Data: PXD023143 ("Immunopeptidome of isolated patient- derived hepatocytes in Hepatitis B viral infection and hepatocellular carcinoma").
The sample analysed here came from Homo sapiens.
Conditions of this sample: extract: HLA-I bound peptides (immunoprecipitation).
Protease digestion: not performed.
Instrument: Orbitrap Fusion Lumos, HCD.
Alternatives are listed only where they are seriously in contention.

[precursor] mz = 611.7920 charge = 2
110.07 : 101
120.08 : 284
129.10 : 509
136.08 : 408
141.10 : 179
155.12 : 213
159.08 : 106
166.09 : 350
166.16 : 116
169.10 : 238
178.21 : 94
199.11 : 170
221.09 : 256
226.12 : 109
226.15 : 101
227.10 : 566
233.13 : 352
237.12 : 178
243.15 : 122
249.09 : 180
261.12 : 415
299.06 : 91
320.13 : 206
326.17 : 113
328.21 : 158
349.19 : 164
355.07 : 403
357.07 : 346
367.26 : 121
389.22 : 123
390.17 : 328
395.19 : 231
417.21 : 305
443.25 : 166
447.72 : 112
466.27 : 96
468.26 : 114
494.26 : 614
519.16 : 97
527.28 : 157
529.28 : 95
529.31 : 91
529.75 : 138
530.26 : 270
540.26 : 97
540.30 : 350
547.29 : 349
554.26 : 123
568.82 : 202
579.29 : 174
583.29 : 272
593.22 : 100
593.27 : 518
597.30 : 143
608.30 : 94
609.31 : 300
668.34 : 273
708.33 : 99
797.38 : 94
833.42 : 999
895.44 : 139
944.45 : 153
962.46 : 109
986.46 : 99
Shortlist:
* YPEPQNKEAF (99%)
Modifications: none | Calculated monoisotopic mass: 1221.5666 Da | Precursor error: +2.3 ppm | Backbone bonds with an ion: 7 of 9 | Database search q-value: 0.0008 | Protein match: NADP-dependent malic enzyme (ME1, P48163) | Location: 530-539 | Taxon: Homo sapiens | Observed mass: 1221.569 Da | Order not shown by the fragments: P4-Q5, K7-E8
Peaks accounted for: [(833.42, "y_7"), (494.26, "y_4"), (261.12, "b_2"), (136.08, "Imm-Y"), (233.13, "a_2"), (166.09, "y_1"), (390.17, "b_3"), (417.21, "y_7++"), (120.08, "Imm-F"), (668.34, "PQNKEA internal"), (530.26, "y_9++"), (237.12, "y_2"), (944.45, "y_8-H2O"), (597.30, "PQNKE internal"), (468.26, "PQNK internal"), (962.46, "y_8"), (986.46, "b_8"), (608.30, "y_5")]